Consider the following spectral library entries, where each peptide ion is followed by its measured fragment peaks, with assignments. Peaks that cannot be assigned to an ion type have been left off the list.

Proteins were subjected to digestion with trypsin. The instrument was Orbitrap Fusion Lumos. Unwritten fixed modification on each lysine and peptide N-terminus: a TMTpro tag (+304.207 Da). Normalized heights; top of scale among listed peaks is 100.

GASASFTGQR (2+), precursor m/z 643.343
269.125 15 internal-TGQ-H2O
286.151 26 y2-NH3
287.134 13 internal-TGQ
303.178 13 y2
305.214 16 intact tag
343.172 37 y3-NH3
360.198 27 y3
362.235 41 b1
405.276 12 a2
433.272 27 b2
444.221 40 y4-NH3
461.246 30 y4
520.305 30 b3
563.347 17 a4
591.289 13 y5-NH3
591.341 59 b4
608.316 31 y5
634.338 59 precursor-H2O^2
634.832 20 precursor-NH3^2
660.365 34 b5-H2O
678.374 100 b5
695.348 19 y6
766.379 27 y7
797.449 38 a6
807.432 28 b6-H2O
825.444 63 b6
853.417 40 y8
924.451 38 y9
926.485 37 b7
965.502 15 b8-H2O
983.511 28 b8
Confidence: confident, 99%

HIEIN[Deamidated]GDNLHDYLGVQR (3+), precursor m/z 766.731
110.071 34 immonium H
253.092 11 internal-HD
278.182 8 b2^2
286.151 8 y2-NH3
305.214 14 intact tag
342.703 47 b3^2
399.246 16 b4^2
414.278 14 a1
442.273 69 b1
456.756 30 b5^2
459.267 36 y4
494.251 36 y8^2
494.753 37 y8^2 isotope
542.784 34 b7^2
555.357 25 b2
572.350 28 y5
591.296 8 b8-NH3^2
599.802 36 b8^2
656.345 11 b9^2
684.399 37 b3
693.837 8 y12^2
735.413 85 y6
782.388 30 b11^2
850.438 100 y7
912.511 16 b5
987.496 73 y8
1084.559 13 b7
1100.584 13 y9
1198.601 14 b8
1214.626 9 y10
1311.689 11 b9
1386.671 14 y12
1501.699 13 y13
1743.811 10 y15
Confidence: confident, 99%

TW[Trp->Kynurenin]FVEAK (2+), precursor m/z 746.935
305.214 40 intact tag
378.268 9 a1
406.262 66 b1
451.320 83 y1
522.357 93 y2
578.326 11 b2-H2O
596.336 75 b2
633.389 20 y3-H2O
651.400 97 y3
715.410 40 a3
737.929 23 precursor-H2O^2
743.405 100 b3
750.470 53 y4
814.480 11 a4
842.473 90 b4
897.534 34 y5
943.525 10 a5
971.515 78 b5
1014.560 8 a6
1042.554 48 b6
1070.584 17 y6-NH3
1087.612 33 y6
Confidence: probable, 90%